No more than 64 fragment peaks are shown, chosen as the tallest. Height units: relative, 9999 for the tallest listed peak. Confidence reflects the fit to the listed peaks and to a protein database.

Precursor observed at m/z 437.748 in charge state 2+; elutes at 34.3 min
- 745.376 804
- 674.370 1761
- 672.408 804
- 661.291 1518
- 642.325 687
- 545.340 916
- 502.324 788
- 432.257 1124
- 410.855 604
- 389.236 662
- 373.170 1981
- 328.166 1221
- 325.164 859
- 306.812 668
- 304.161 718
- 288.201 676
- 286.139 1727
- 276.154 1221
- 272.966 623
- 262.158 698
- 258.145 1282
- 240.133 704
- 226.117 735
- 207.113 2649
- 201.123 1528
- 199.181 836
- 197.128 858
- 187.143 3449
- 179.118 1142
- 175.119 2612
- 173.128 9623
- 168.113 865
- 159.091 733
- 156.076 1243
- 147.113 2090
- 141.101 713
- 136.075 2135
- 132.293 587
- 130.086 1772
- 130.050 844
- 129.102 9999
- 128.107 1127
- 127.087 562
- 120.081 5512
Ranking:
1. SLDGIIEK [probable, 85%]
Elemental formula: C38H67N9O14
Calculated mass: 873.4807 Da
Matched intensity: 47%
Cleavages seen: 5 of 7
Marked peaks: y1-H2O 129.102 | y1-NH3 130.086 | y1 147.113 | a2 173.128 | b2 201.123 | y2-H2O 258.145 | y2 276.154 | LDG internal 286.139 | b4 373.170 | y3 389.236 | y4 502.324 | y6 674.370

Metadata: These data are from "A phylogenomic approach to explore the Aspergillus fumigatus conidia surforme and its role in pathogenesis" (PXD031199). Recorded for this sample: material: conidial surface peptides (trypsin shaving); medium: potato dextrose agar. The proteins underwent trypsin digestion. Acquisition instrument: Q Exactive HF.